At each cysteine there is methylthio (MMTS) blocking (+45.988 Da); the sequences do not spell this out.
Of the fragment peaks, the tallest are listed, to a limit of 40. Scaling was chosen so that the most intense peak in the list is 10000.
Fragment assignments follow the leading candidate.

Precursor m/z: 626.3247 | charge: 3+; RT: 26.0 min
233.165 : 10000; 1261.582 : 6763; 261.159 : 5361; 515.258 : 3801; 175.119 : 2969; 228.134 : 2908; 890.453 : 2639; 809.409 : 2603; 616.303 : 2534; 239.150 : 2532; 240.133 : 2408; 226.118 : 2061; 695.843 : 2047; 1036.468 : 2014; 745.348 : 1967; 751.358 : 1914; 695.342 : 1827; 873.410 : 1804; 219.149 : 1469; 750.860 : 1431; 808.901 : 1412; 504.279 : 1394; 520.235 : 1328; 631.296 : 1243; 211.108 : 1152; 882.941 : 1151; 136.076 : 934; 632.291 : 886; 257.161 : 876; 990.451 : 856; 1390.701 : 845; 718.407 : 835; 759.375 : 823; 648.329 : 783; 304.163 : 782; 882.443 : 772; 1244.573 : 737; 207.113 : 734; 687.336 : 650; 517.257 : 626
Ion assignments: Imm-Y 136.08 | y1 175.12 | internal PQ 226.12 | internal VQ 228.13 | a2 233.17 | internal QK 257.16 | b2 261.16 | y4 515.26 | y5 616.30 | y10^2 631.30 | y11^2 695.34 | y11^2 iso1 695.84 | y6 745.35 | y12-17^2 750.86 | y12-17^2 iso1 751.36 | y12^2 759.38 | y13^2 808.90 | y13^2 iso1 809.41 | y7 873.41 | y14^2 882.44 | y14^2 iso1 882.94 | y8 1036.47 | y10 1261.58
Possible peptides: {"LFVQKPQYQETPQDR": "99%"}
Mods: none
Elemental formula: C84H129N23O26
Calculated monoisotopic mass: 1875.9479 Da
Intensity explained: 74%
Bond coverage: 11 of 14
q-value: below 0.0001
Precursor neutral mass: 1875.952 Da

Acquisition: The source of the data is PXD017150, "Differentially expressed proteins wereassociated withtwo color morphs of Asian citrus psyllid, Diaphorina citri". Sample source (organism): Diaphorina citri. Digestion protease: trypsin. MS/MS acquired on Q Exactive.